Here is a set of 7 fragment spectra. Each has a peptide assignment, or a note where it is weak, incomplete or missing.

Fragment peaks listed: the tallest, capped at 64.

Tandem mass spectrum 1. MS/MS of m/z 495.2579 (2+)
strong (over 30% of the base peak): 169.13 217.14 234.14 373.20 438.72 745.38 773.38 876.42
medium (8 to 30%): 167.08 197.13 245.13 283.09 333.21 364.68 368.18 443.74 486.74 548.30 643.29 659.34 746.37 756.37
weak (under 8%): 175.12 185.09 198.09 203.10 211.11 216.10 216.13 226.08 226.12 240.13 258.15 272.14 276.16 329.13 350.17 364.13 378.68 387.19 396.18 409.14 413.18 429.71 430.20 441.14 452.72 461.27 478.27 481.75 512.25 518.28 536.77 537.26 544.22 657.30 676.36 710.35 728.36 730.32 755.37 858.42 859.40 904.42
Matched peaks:
234.14	y2
333.21	y3
461.27	y4
548.30	y5
676.36	y6
745.38	y7
373.20	y7++
876.42	y8
438.72	y8++
245.13	b2
657.30	b6
756.37	b7
216.13	y2-H2O
659.34	y6-NH3
728.36	y7-NH3
364.68	y7-NH3++
858.42	y8-H2O
859.40	y8-NH3
429.71	y8-H2O++
430.20	y8-NH3++
217.14	a2
486.74	precursor-NH3++
198.09	internal-S[-18.0106]Q
216.10	internal-QS
329.13	internal-MS[-18.0106]Q
413.18	internal-S[-18.0106]QSQ
Proposed sequence: IMS[-18.0106]QSQVSK (prob. 0.90)
Precursor mass error: +0.1 ppm

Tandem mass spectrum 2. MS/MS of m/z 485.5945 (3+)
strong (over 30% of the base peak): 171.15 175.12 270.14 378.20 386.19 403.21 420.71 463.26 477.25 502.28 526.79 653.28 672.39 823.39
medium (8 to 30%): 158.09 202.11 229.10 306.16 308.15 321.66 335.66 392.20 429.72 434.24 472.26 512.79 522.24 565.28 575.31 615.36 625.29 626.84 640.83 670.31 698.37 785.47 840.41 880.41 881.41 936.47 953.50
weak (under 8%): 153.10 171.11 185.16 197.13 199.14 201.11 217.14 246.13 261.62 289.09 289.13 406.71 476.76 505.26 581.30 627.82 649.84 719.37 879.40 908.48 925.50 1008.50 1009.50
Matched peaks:
175.12	y1
306.16	y2
403.21	y3
202.11	y3++
502.28	y4
615.36	y5
672.39	y6
785.47	y7
649.84	y11++
270.14	b4++
670.31	b5
335.66	b5++
392.20	b6++
840.41	b7
420.71	b7++
953.50	b8
477.25	b8++
526.79	b9++
575.31	b10++
640.83	b11++
158.09	y1-NH3
289.13	y2-NH3
386.19	y3-NH3
522.24	b4-NH3
261.62	b4-NH3++
653.28	b5-NH3
823.39	b7-NH3
936.47	b8-NH3
925.50	a8
171.11	internal-LG
197.13	internal-VP
201.11	internal-PM-CO
229.10	internal-PM
Proposed sequence: RRD[-18.0106]EMLGLVPMR (prob. 0.50); else RRDE[-18.0106]MLGLVPMR (prob. 0.40)

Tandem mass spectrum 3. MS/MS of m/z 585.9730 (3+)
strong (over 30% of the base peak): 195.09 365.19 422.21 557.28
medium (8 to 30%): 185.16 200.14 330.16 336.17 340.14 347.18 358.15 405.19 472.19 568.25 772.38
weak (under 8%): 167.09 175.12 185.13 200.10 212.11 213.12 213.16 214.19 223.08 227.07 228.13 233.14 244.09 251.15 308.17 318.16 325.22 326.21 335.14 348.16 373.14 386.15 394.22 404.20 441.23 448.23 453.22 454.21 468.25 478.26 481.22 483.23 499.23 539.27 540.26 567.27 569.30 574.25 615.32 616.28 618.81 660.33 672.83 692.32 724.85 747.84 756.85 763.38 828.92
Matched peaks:
672.83	y10++
772.38	y12++
828.92	y13++
213.16	b2
763.38	y12-H2O++
185.16	a2
Proposed sequence: VIAQLSEC[+57.0215]EK[+57.0215]HKEK (prob. 0.10); else VIAQLSEC[+57.0215]EKHK[+57.0215]EK (prob. 0.10); else VIAQLSEC[+57.0215]EKH[+57.0215]KEK (prob. 0.10); else none of these (prob. 0.70)

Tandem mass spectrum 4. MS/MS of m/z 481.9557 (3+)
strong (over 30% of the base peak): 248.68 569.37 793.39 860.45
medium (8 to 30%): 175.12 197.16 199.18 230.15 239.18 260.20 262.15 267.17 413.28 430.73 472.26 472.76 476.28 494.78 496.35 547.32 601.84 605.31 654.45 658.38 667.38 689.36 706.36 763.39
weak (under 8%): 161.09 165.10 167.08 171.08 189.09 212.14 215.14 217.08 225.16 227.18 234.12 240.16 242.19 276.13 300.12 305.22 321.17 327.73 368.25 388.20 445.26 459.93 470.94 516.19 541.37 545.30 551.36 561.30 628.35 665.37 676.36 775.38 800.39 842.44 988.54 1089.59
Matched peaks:
175.12	y1
547.32	y5
676.36	y6
763.39	y7
860.45	y8
430.73	y8++
988.54	y9
494.78	y9++
1089.59	y10
545.30	y10++
601.84	y11++
658.38	y12++
242.19	b2
842.44	y8-H2O
225.16	b2-NH3
476.28	precursor-NH3+++
Proposed sequence: KLITKPSEGTTLR (prob. 0.99)
Precursor mass error: -0.3 ppm
Termini: one end was not made by the enzyme

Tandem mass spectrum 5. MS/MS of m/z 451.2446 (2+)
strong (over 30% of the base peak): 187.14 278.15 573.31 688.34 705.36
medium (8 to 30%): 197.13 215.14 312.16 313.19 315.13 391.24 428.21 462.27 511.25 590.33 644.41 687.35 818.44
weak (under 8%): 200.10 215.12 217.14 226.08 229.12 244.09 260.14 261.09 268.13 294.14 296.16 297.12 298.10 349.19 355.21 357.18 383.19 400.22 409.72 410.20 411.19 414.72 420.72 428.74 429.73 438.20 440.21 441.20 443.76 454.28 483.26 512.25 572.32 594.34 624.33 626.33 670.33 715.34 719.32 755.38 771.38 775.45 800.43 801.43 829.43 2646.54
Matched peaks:
278.15	y2
391.24	y3
462.27	y4
590.33	y5
705.36	y6
818.44	y7
409.72	y7++
197.13	b2
312.16	b3
440.21	b4
511.25	b5
624.33	b6
755.38	b7
260.14	y2-H2O
573.31	y5-NH3
687.35	y6-H2O
688.34	y6-NH3
800.43	y7-H2O
294.14	b3-H2O
483.26	a5
200.10	internal-QA
229.12	internal-LD
244.09	internal-DQ
313.19	internal-QAI
315.13	internal-DQA
357.18	internal-LDQ
428.21	internal-LDQA
Proposed sequence: T[-18.0106]LDQAIMK (prob. 0.90)
Precursor mass error: +0.8 ppm

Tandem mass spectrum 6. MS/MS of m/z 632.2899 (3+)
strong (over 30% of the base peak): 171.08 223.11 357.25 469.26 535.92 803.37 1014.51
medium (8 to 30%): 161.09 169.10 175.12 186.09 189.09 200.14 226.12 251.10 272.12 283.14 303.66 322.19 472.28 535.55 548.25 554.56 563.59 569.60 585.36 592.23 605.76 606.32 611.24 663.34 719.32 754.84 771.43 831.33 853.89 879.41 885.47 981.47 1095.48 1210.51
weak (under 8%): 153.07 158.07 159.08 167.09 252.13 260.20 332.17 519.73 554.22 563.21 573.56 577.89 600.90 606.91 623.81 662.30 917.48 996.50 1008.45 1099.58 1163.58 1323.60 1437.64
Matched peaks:
175.12	y1
322.19	y2
469.26	y3
663.34	y4
332.17	y4++
879.41	y6
1008.45	y7
1095.48	y8
548.25	y8++
1210.51	y9
605.76	y9++
1323.60	y10
662.30	y10++
1437.64	y11
719.32	y11++
754.84	y12++
803.37	y13++
535.92	y13+++
853.89	y14++
569.60	y14+++
189.09	b2
171.08	b2-H2O
272.12	b3-H2O
161.09	a2
283.14	internal-PAN
Proposed sequence: STTPANLDSESEH[+57.0215]FFR (prob. 0.70); else STTPANLDSESE[+57.0215]HFFR (prob. 0.05); else none of these (prob. 0.25)

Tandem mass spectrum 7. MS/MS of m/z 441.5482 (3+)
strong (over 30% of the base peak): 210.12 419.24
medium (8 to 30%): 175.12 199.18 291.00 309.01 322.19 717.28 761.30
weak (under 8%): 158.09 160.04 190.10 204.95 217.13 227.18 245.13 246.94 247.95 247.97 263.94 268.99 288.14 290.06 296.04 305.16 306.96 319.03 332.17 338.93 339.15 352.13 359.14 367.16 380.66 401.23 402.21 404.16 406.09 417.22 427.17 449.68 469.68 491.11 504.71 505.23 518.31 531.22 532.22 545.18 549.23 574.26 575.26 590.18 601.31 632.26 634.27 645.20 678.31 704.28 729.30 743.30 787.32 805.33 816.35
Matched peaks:
175.12	y1
322.19	y2
419.24	y3
210.12	y3++
518.31	y4
449.68	y7++
227.18	b2
704.28	b6
805.33	b7
158.09	y1-NH3
305.16	y2-NH3
401.23	y3-H2O
402.21	y3-NH3
787.32	b7-H2O
199.18	a2
217.13	internal-PF-CO
245.13	internal-PF
Proposed sequence: ILPTPETVPFR + an iron(III) ion in place of three protons (+52.911 Da) (site open) (prob. 0.90)

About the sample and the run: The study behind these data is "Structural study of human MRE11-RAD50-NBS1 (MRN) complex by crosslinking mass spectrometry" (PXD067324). Organism of origin: Homo sapiens. Crosslinking mass spectrometry of purified recombinant human MRE11-RAD50-NBS1 (MRN) complex bound to DNA in the presence of ATM, to support cryo-EM structural models of DNA end sensing. One crosslinked gel sample was injected twice with two stepped collision energy settings. Enzyme: trypsin. The mass spectrometer used for acquisition was Orbitrap Exploris 480. Multiply charged fragments may be listed at their singly charged m/z, since the data were charge-deconvoluted.